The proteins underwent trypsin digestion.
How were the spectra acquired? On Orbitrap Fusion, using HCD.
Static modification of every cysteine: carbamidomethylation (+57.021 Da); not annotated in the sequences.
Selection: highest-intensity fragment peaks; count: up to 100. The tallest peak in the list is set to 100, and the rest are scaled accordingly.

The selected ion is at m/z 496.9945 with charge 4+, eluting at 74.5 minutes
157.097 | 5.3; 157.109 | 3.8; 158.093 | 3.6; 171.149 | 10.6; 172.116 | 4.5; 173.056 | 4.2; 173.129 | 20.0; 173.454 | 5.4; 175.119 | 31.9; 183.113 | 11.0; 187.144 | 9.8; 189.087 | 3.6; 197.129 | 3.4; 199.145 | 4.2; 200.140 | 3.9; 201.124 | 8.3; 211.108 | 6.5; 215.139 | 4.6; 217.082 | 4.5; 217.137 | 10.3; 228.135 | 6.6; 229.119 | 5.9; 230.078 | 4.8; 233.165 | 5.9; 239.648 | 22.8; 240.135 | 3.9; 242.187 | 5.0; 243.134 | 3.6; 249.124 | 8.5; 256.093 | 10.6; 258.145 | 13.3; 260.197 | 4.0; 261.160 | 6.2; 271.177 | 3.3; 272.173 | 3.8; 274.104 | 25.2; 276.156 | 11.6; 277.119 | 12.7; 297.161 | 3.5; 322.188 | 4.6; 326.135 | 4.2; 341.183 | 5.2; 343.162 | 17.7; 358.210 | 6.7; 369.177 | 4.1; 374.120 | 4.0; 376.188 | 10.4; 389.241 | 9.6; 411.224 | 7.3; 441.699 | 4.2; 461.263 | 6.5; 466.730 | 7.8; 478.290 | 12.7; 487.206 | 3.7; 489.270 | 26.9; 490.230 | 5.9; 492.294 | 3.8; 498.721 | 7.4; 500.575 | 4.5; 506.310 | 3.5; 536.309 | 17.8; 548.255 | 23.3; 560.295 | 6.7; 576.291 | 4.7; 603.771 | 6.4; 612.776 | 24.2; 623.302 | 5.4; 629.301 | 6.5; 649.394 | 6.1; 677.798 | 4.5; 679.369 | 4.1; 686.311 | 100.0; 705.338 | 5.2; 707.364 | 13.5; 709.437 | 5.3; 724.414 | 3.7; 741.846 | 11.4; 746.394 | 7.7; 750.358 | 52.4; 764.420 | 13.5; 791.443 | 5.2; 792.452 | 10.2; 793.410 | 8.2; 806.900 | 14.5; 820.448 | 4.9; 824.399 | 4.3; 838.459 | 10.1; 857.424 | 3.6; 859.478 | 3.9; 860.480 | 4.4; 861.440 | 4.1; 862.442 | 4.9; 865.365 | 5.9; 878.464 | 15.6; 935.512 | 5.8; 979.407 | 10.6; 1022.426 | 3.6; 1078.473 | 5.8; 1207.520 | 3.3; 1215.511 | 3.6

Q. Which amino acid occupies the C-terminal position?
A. Arginine [R].

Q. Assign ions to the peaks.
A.
y1: 175.119
y3: 478.290
y3^2: 239.648
y4^2: 297.161
y6^2: 441.699
y7^2: 498.721
y8^2: 548.255
y9^2: 612.776
y10^2: 686.311
y11^2: 750.358
y11^3: 500.575
y12^2: 806.900
y13^2: 857.424
y15^3: 629.301
b2: 157.097
y1-H2O: 157.109
y1-NH3: 158.093
y3-NH3: 461.263
y4-NH3: 576.291
y5-NH3: 705.338
y6-NH3: 865.365
y7-NH3: 979.407
y8-NH3: 1078.473
y9-NH3: 1207.520
y9-H2O^2: 603.771
y10-NH3^2: 677.798
y11-NH3^2: 741.846
b11-H2O^2: 623.302
int. GD: 173.056
int. TL-CO: 187.144
int. DT-CO: 189.087
int. TL-H2O: 197.129
int. EV-CO: 201.124
int. EV-H2O: 211.108
int. TL: 215.139
int. DT: 217.082
int. EV: 229.119
int. LK: 242.187
int. FE-CO: 249.124
int. GDT-H2O: 256.093
int. GDT: 274.104
int. FE: 277.119
int. EVN: 343.162
int. FEV: 376.188
int. FEVN: 490.230

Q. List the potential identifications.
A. {"VGDTLKFEVNCEDFRR": 0.99}

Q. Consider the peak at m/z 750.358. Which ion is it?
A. m/z 750.358 is assigned as y11^2, that is, the last 11 residues (KFEVNCEDFRR), charge 2+.